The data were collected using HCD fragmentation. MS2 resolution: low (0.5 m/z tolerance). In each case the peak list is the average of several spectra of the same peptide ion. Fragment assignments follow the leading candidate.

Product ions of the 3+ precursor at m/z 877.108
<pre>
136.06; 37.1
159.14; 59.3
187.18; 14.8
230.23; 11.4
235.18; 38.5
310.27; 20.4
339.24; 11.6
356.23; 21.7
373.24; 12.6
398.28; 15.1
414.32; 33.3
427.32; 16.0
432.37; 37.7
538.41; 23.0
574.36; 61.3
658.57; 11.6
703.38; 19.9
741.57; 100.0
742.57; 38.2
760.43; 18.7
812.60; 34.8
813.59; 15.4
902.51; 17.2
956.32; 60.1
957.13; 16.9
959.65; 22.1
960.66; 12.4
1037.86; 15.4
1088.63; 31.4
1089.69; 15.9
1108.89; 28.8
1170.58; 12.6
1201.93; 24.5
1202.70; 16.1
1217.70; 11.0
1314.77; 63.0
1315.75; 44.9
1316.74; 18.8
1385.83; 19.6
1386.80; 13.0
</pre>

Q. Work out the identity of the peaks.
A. 432.37 y4 | 741.57 y7 | 812.60 y8 | 959.65 y9 | 1088.63 y10 | 1217.70 y11 | 1314.77 y12 | 1385.83 y13 | 956.32 y17^2+ | 1037.86 y18^2+ | 1108.89 y20^2+ | 1201.93 y21^2+ | 414.32 b3 | 658.57 b11^2+ | 187.18 y2-NH3 | 538.41 b5-H2O | 136.06 Y immonium | 159.14 W immonium | 742.57 y7 13C | 813.59 y8 13C | 960.66 y9 13C | 1089.69 y10 13C | 1386.80 y13 13C

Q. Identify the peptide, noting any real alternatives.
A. INWAAYPHYQAPEEFAPIVLDGK - 99%

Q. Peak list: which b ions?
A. b3 and b11.